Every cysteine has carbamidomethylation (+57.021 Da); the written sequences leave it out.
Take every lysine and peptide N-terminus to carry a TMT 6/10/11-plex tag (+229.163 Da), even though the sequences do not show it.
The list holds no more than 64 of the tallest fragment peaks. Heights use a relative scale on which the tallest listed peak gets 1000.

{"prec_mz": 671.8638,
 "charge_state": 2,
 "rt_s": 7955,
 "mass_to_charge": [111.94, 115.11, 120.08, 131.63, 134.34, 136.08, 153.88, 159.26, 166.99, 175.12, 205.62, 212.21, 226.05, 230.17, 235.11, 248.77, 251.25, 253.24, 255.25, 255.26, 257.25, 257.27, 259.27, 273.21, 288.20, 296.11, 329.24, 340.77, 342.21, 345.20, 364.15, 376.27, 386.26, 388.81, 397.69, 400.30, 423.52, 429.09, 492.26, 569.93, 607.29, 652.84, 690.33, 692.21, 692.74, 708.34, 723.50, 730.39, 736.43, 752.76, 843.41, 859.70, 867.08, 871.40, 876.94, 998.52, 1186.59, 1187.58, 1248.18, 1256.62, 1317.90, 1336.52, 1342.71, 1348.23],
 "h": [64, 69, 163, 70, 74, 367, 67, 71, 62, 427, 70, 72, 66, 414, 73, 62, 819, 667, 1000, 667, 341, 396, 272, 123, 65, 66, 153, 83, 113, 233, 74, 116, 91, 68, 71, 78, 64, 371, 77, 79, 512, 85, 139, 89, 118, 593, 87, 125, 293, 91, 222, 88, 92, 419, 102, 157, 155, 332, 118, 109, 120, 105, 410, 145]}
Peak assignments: 175.12 -> y1 +R, 288.20 -> y2 +I, 736.43 -> y6, 998.52 -> y8 +FD, 345.20 -> b1 +D, 492.26 -> b2 +F, 607.29 -> b3 +D, 708.34 -> b4 +T, 871.40 -> b5 +Y, 342.21 -> y3-NH3, 690.33 -> b4-H2O, 843.41 -> a5, 1342.71 -> parent, 364.15 -> FDT internal, 120.08 -> immonium F, 136.08 -> immonium Y, 230.17 -> intact tag
Putative peptide: DFDTYLAIR (almost certain, 99%)
Formula: C59[13C]4H96N13[15N]O18
Monoisotopic mass: 1341.7132 Da
Precursor error: -0.1 ppm
From protein: Lectin, mannose-binding 2 (A0A3Q2GC96)
Position in protein: 187-195

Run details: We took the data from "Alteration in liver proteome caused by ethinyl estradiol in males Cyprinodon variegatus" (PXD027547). The sample comes from Cyprinodon variegatus. The study asks how the synthetic estrogen ethinyl estradiol changes the liver proteome of adult male sheepshead minnow. Fish were exposed to 100 ng/L ethinyl estradiol or a DMSO solvent control for 7 days. Five pools per treatment, each of three fish, were labelled in one TMT10-plex set and split into 8 fractions. The sample: run type: fraction series; material: liver; sex: male; TMT mix: 5 ethinyl estradiol 100 ng/L pools and 5 solvent control (DMSO) pools; time: 7 days exposure. Digestion of the proteins employed trypsin. Tandem mass spectra were obtained on LTQ Orbitrap Elite.